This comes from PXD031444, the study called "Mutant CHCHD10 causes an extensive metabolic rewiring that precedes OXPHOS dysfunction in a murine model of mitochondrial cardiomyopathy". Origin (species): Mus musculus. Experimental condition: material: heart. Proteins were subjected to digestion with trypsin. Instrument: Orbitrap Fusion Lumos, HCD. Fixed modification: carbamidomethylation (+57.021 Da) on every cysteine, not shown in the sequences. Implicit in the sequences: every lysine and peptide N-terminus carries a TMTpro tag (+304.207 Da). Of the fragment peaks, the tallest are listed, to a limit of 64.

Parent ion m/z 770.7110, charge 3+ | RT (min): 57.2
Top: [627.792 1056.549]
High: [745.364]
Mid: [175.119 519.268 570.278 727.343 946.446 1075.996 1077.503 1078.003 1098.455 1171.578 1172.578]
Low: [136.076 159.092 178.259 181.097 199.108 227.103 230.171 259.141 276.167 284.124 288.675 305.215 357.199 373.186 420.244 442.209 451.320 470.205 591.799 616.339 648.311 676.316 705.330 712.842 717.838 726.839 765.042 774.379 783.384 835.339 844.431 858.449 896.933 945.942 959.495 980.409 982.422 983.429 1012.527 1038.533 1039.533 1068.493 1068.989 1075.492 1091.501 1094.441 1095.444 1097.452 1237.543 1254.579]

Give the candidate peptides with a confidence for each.
DRGPMYDDPTLPEGWTR
Match confidence: near certain, 99%
Close rivals: none

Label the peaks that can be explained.
imm. Y 136.08, imm. W 159.09, y1 175.12, int(PT-H2O) 181.10, int(PT) 199.11, int(PE) 227.10, y2-NH3 259.14, y2 276.17, int(PEG) 284.12, b2^2 288.68, cleaved tag 305.22, b4-NH3^2 357.20, y6^2 373.19, b1 420.24, int(PEGW) 470.21, y4 519.27, b7^2 570.28, b3-NH3 616.34, b8^2 627.79, y5 648.31, b9^2 676.32, b10-H2O^2 717.84, b10^2 726.84, b10^2 isotope 727.34, y6 745.36, precursor-NH3^3 765.04, b11-H2O^2 774.38, b11^2 783.38, b5-NH3 844.43, y7 858.45, y16^2 945.94, y8 959.50, y9-H2O 1038.53, y9-H2O isotope 1039.53, y9 1056.55, y10 1171.58, y10 isotope 1172.58, b8-NH3 1237.54, b8 1254.58

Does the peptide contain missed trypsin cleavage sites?
Total missed: 1 (after R2).